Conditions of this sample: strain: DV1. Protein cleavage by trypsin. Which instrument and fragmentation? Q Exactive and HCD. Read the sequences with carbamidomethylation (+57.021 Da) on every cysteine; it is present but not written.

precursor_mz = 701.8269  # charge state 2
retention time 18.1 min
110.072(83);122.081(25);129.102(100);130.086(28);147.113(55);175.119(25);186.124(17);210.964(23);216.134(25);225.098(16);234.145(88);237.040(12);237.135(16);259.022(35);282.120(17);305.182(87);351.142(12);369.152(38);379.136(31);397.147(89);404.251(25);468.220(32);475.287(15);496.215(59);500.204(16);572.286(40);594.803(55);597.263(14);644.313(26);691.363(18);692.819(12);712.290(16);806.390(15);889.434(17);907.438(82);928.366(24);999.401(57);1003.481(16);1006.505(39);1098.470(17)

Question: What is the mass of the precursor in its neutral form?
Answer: From (m/z − 1.00728) × 2 we get 1401.639 Da.

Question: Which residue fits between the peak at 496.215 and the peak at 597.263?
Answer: Measured gap 101.048 versus residue mass 101.048: a match to threonine (T).

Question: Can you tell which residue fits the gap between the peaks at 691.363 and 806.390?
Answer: The gap comes to 115.027. The residue that fits is aspartate (D), residue mass 115.027.

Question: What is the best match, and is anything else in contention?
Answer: DGSHVTDSEAVASK
Certainty: 99%

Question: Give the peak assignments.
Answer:
110.072 Imm-H
129.102 y1-18
130.086 y1-17
147.113 y1
216.134 y2-18
225.098 internal SH
234.145 y2
237.135 internal HV
282.120 internal GSH
305.182 y3
369.152 a4
379.136 b4-18
397.147 b4
404.251 y4
468.220 a5
475.287 y5
496.215 b5
500.204 b10(2+)
572.286 y11(2+)
597.263 b6
644.313 y13(2+)
691.363 y7
692.819 p-18(2+)
712.290 b7
806.390 y8
889.434 y9-18
907.438 y9
928.366 b9
999.401 b10
1006.505 y10
1098.470 b11

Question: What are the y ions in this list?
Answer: y1, y2, y3, y4, y5, y7, y8, y9, y10, y11 and y13.

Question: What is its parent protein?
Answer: Uncharacterized protein (BOX15_Mlig033986g1, A0A267DPB3), residues 73 to 86.